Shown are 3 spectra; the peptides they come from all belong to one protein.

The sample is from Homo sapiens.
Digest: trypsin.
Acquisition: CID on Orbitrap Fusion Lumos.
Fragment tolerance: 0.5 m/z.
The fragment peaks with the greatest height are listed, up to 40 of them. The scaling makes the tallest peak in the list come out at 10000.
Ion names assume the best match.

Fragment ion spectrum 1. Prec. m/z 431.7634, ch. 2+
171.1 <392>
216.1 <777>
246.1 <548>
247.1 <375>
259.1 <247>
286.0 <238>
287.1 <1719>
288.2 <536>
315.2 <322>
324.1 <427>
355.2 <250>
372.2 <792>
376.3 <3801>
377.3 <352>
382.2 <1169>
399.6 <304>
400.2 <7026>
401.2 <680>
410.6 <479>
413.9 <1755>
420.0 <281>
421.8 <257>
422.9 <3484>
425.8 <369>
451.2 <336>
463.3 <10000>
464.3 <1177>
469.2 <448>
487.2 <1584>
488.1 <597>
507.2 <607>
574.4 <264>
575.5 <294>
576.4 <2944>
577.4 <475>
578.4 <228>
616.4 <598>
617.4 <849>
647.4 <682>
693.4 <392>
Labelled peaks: 463.3: y2 | 400.2: b5 | 376.3: y1 | 422.9: precursor-H2O^2 | 576.4: y3 | 287.1: b4 | 487.2: b6 | 464.3: y2+i | 382.2: b5-H2O | 372.2: a5 | 216.1: b3 | 647.4: y4 | 401.2: b5+i | 488.1: b6+i | 577.4: y3+i | 469.2: b6-H2O | 377.3: y1+i | 259.1: a4
Candidate sequences:
#1 SGAALSK(tmt) | 0.95

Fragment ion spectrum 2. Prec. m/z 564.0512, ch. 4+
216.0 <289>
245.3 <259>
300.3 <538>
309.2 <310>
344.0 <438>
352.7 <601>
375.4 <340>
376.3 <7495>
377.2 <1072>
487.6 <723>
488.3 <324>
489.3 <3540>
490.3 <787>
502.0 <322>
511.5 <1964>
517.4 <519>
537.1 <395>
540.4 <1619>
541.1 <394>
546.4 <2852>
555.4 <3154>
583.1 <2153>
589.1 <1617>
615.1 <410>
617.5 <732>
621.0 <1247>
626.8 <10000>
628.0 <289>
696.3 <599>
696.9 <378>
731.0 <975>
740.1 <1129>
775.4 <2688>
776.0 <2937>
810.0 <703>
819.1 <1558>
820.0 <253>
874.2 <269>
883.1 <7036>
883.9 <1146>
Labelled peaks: 626.8: y9^2 or b16^3 | 376.3: y1 | 883.1: b15^2 | 489.3: y2 | 546.4: b14^3 | 775.4: y5 or b13^2 | 589.1: b15^3 | 819.1: b14^2 | 740.1: b12^2 | 377.2: y1+i | 731.0: b12-H2O^2 | 490.3: y2+i | 615.1: b10^2 | 502.0: b8^2 | 309.2: y3^2 | 245.3: y2^2
Candidate sequences:
#1 NREELGFRPEYSASQLK(tmt) | 0.99

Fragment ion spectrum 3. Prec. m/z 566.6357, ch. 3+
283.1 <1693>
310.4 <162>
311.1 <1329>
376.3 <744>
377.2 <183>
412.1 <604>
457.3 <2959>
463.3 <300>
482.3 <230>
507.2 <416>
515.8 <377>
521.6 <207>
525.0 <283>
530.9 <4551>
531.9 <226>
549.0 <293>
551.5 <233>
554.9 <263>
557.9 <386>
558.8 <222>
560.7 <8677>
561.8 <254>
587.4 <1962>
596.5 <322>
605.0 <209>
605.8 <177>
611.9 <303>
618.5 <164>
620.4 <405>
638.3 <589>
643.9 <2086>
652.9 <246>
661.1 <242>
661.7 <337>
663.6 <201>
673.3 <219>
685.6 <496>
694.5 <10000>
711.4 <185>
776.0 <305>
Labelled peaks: 694.5: y10^2 | 560.7: precursor-H2O^3 | 530.9: y7^2 | 457.3: y10-H2O^3 | 643.9: y9^2 | 587.4: y8^2 or b10-H2O^2 | 283.1: a2 | 311.1: b2 | 376.3: y1 | 412.1: b3 | 638.3: b5 | 661.7: b11^2 | 776.0: y11^2 | 482.3: y6^2 | 377.2: y1+i
Candidate sequences:
#1 FYTLIPHDFGMK(tmt) | 0.99

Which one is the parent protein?
Poly [ADP-ribose] polymerase 1 (PARP1, P09874).

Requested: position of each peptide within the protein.
NREELGFRPEYSASQLK (166-182), SGAALSK (499-505), FYTLIPHDFGMK (736-747).

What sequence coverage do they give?
Residues covered: 36; residues in the protein: 1014; coverage: 4%.